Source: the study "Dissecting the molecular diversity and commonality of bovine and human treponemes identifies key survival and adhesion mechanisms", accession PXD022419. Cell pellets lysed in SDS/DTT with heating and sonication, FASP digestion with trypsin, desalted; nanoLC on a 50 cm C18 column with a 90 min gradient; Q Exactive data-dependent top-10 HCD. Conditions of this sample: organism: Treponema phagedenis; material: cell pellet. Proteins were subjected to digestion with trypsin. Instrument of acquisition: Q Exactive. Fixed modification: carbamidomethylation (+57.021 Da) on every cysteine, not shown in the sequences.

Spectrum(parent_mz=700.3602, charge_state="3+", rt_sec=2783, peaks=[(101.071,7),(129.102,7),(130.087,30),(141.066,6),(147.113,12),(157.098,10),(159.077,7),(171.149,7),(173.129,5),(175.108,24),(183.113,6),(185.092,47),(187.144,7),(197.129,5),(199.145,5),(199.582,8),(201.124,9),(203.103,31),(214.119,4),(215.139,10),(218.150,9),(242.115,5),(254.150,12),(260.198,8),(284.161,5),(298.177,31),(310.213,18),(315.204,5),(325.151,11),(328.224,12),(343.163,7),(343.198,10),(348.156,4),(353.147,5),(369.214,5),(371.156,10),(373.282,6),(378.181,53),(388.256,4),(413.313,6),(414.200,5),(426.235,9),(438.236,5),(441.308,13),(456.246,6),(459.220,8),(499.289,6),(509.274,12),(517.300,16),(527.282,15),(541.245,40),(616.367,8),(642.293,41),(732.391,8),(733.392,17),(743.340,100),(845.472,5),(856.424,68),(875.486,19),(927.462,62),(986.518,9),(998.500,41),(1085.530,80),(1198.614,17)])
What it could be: {"VVDNNPGTDLAQGTTVEQLK": "90%"}
Mods: none | Monoisotopic mass: 2098.0542 Da | Error: +2.2 ppm | Bonds covered: 7 of 19 | Precursor neutral mass: 2098.059 Da
Annotated peaks:
ion	m/z
imm Q	101.07
y1-H2O	129.10
y1-NH3	130.09
y1	147.11
a2	171.15
b2	199.15
y2	260.20
y3	388.26
y4-H2O	499.29
y4	517.30
y5	616.37
y8	875.49
y9-NH3	986.52
Another precursor seems to contribute: TTLSAAITTYCAK, charge 2, m/z 700.86; its peaks: b2 203.10, y2 218.15, y3 378.18, y4 541.25, y5 642.29, y6 743.34, y7 856.42, y8 927.46, y9 998.50, y10 1085.53, y11 1198.61